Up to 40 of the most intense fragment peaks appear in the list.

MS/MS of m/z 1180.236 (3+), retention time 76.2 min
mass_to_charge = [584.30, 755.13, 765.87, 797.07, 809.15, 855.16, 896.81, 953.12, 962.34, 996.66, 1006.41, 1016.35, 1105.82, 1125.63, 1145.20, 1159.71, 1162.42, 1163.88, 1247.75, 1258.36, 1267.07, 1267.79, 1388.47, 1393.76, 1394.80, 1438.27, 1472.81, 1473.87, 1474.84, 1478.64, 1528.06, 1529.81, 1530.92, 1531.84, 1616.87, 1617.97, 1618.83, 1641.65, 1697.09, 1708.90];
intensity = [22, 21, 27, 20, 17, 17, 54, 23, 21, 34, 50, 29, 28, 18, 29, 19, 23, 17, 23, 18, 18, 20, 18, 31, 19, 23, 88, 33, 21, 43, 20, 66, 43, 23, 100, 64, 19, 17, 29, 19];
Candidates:
* C(cam)PAGVVPAC(cam)HNSED(me)TVTISGPQAAVNEFVEQLK 50%
* C(cam)PAGVVPAC(cam)HNSE(me)DTVTISGPQAAVNEFVEQLK 35%
* another sequence or form 15%
The fragments leave the site open.
Protein: Fatty acid synthase (Fasn, P19096)
Location: 634-666
Measured neutral mass: 3537.686 Da
Annotation for the leading candidate: b6 = 584.30, b14²⁺ = 755.13, y15²⁺ = 809.15, b16²⁺ = 855.16, b18-H2O²⁺ = 953.12, b18²⁺ = 962.34, b19-H2O²⁺ = 996.66, y8 = 1006.41, y19²⁺ = 1016.35, y21²⁺ = 1145.20, y10-NH3 = 1159.71, y11 = 1247.75, b25-H2O²⁺ = 1258.36, b25²⁺ = 1267.07, b27²⁺ = 1388.47, y13 = 1472.81, y13 iso1 = 1473.87, y27²⁺ = 1478.64, y28²⁺ = 1528.06, y14 = 1529.81, y14 iso1 = 1530.92, y15 = 1616.87, y15 iso1 = 1617.97, y31²⁺ = 1641.65, b32²⁺ = 1697.09, b16 = 1708.90

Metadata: Source species: Mus musculus. Sample details: run type: fraction series; material: brain; extract: whole proteome, in-gel tryptic digest; fraction: 2. Protease used: trypsin. Data were collected with CID fragmentation on LTQ Orbitrap. Fragment m/z values are accurate only to about 0.5.